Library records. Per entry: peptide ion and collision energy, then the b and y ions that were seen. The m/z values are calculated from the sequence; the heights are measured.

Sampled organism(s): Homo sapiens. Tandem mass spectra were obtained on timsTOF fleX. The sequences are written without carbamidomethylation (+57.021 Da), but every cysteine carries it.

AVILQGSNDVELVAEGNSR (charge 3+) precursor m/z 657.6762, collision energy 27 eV
284.1969 19 b3
376.1939 20 y3
397.2809 49 b4
423.2274 21 y8^2
433.2154 62 y4
525.3395 47 b5
562.2579 100 y5
633.2951 97 y6
669.3930 38 b7
723.8446 30 y14^2
732.3635 46 y7
783.4359 22 b8
787.8739 28 y15^2
845.4476 25 y8
898.4629 54 b9
974.4902 5 y9
997.5313 25 b10
1126.5739 39 b11
1239.6580 26 b12

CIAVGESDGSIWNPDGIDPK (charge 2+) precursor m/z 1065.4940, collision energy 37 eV
244.1656 7 y2
345.1591 44 b3
359.1925 58 y3
444.2275 26 b4
501.2490 62 b5
529.2980 43 y5
630.2916 32 b6
717.3236 41 b7
741.3777 100 y7
832.3505 36 b8
855.4207 42 y8
1041.5000 59 y9
1089.4882 35 b11
1275.5674 28 b12
1389.6104 16 b13
1413.6644 36 y13

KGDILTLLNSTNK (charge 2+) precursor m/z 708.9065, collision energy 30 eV
414.2347 82 b4
527.3188 86 b5
563.2784 55 y5
741.4505 80 b7
789.4465 46 y7
854.5346 68 b8
890.4942 100 y8
968.5775 40 b9
1003.5782 46 y9
1288.7107 34 y12

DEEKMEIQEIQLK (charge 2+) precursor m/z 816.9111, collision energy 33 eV
245.0768 100 b2
388.2554 57 y3
501.3395 86 y4
502.2144 64 b4
633.2549 34 b5
758.4407 51 y6
762.2974 74 b6
871.5247 64 y7
875.3815 57 b7
1000.5673 10 y8
1003.4401 43 b8
1131.6078 50 y9
1245.5668 37 b10
1259.7028 41 y10

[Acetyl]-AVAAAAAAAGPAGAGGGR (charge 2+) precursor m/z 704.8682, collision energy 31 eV
213.1234 9 b2
284.1605 34 b3
346.1833 15 y4
355.1976 39 b4
426.2347 100 b5
474.2419 11 y6
497.2718 40 b6
568.3090 70 b7
639.3461 25 b8
642.3318 29 y8
699.3533 70 y9
710.3832 22 b9
767.4046 8 b10
770.3904 36 y10
841.4275 35 y11
912.4646 19 y12
983.5017 15 y13
992.5160 16 b13
1054.5388 24 y14
1196.6130 8 y16

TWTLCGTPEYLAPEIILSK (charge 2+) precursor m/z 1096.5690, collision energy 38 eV
347.2289 72 y3
460.3130 72 y4
502.2660 100 b4
573.3970 92 y5
662.2966 82 b5
799.4924 68 y7
820.3658 52 b7
870.5295 24 y8
917.4186 12 b8
983.6136 44 y9
1209.5245 25 b10
1322.6085 26 b11
1372.7722 24 y12
1393.6456 24 b12
1530.8414 48 y14

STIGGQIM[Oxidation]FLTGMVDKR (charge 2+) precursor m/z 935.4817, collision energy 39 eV
303.2139 100 y2
418.2408 98 y3
806.4189 49 y7
919.5030 89 y8
951.4604 91 b9
1213.6068 81 y10
1567.7495 17 b15

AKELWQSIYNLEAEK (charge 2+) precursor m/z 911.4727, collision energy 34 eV
442.2660 100 b4
628.3453 58 b5
703.3621 21 y6
756.4039 75 b6
866.4254 56 y7
956.5200 71 b8
1066.5415 97 y9
1194.6001 43 y10
1475.7529 62 b12

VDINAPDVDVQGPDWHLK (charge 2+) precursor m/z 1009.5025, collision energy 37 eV
442.2296 81 b4
513.2667 80 b5
725.3464 100 b7
824.4149 73 b8
852.4363 24 y7
939.4418 56 b9
980.4948 93 y8
1038.5103 34 b10
1079.5632 29 y9
1166.5688 72 b11
1194.5902 69 y10
1505.7383 58 y13

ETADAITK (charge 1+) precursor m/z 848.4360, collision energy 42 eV
417.1616 100 b4
432.2816 84 y4
488.1987 46 b5
547.3086 71 y5
601.2828 85 b6

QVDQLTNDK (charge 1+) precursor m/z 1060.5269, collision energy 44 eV
376.1827 96 y3
584.3038 26 b5
685.3516 35 b6
718.3730 100 y6
914.4214 45 b8

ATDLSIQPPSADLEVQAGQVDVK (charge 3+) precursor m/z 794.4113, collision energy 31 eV
401.2031 66 b4
460.2766 19 y4
472.2640 98 y9^2
488.2351 56 b5
588.3351 88 y5
601.3192 58 b6
645.3566 61 y6
716.3937 55 y7
729.3777 100 b7
826.4305 55 b8
826.9282 94 y16^2
844.4523 55 y8
890.9574 36 y17^2
943.5208 58 y9
947.4995 34 y18^2
991.0154 61 y19^2
1072.5634 50 y10
1196.5793 82 b12
1438.7061 36 b14

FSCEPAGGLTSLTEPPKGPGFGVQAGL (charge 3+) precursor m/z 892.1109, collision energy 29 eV
260.1605 37 y3
388.2191 44 y4
487.2875 37 y5
524.1810 31 b4
544.3090 31 y6
612.8404 91 y13^2
677.3617 100 y14^2
691.3774 97 y7
692.2708 38 b6
727.8856 55 y15^2
748.3988 38 y8
806.3138 77 b8
902.4730 43 y10
1020.4455 53 b10
1066.0118 89 b21^2
1208.0861 54 b24^2
1220.5616 50 b12
1224.6736 21 y13
1272.1154 25 b26^2
1321.6093 36 b13
1450.6519 9 b14

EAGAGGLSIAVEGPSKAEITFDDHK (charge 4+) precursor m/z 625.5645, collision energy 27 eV
329.1456 53 b4
514.2256 35 y4
643.3046 27 b8
756.3887 23 b9
762.3417 25 y6
787.3783 100 y14^2
827.4258 23 b10
836.9125 43 y15^2
872.4310 40 y16^2
928.9731 22 y17^2
972.4891 11 y18^2
1004.4683 44 y8